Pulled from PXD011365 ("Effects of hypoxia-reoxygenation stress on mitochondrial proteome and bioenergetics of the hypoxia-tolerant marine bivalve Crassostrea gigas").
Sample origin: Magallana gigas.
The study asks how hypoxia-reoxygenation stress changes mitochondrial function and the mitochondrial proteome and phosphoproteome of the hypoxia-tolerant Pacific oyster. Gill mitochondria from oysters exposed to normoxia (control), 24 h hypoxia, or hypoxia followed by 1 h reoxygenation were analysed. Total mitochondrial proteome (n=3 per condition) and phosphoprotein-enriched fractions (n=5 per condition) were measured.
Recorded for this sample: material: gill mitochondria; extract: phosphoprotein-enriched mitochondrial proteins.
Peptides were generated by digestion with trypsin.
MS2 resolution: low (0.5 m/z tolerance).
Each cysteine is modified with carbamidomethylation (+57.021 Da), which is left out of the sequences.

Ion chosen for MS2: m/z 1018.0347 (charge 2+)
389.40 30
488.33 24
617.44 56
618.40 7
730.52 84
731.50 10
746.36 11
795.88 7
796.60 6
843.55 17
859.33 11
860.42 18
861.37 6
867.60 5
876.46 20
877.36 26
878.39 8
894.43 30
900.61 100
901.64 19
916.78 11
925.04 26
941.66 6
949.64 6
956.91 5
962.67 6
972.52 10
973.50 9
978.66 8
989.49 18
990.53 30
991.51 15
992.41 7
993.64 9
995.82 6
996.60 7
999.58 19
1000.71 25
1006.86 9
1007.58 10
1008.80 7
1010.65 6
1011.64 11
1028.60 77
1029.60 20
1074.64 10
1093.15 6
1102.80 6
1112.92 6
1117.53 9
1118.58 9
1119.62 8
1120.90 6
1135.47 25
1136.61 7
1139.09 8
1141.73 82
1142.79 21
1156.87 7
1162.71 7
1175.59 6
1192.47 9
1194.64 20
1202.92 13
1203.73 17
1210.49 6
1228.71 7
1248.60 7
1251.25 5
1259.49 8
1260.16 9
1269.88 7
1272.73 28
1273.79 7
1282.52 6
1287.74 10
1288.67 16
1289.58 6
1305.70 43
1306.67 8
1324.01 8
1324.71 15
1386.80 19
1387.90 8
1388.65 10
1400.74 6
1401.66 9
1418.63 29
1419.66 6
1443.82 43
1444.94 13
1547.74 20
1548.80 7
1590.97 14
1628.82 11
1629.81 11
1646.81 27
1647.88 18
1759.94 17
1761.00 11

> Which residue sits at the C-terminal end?
R (arginine).

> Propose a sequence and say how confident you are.
SVEEFGNMIQGIIEVLTR, 99%

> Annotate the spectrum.
y3 389.40, y4 488.33, y5 617.44, y6 730.52, y7 843.55, y8 900.61, y9 1028.60, y10 1141.73, y11 1272.73, y12 1386.80, y13 1443.82, y14 1590.97, y14^2 795.88, y15^2 860.42, y16^2 925.04, b8 894.43, b9 1007.58, b10 1135.47, b11 1192.47, b12 1305.70, b13 1418.63, b14 1547.74, b15 1646.81, b16 1759.94, y9-H2O 1010.65, y9-NH3 1011.64, b7-NH3 746.36, b8-H2O 876.46, b8-NH3 877.36, b9-H2O 989.49, b9-NH3 990.53, b10-H2O 1117.53, b11-NH3 1175.59, b12-NH3 1288.67, b13-H2O 1400.74, b13-NH3 1401.66, b15-H2O 1628.82, y5 M+1 618.40, y6 M+1 731.50, b8-NH3 M+1 878.39, y8 M+1 901.64, b9-NH3 M+1 991.51, y9 M+1 1029.60, b10 M+1 1136.61, y10 M+1 1142.79, y11 M+1 1273.79, b12-NH3 M+1 1289.58, b12 M+1 1306.67, y12 M+1 1387.90, b13 M+1 1419.66, y13 M+1 1444.94, b14 M+1 1548.80, b15 M+1 1647.88, b16 M+1 1761.00

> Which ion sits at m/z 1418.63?
The peak at m/z 1418.63 is assigned to b13, which represents the first 13 residues (SVEEFGNMIQGII), charge 1+.

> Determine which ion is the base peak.
Identity of m/z 900.61: y8 - the last 8 residues (GIIEVLTR), charge 1+.

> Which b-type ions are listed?
b8, b9, b10, b11, b12, b13, b14, b15 and b16.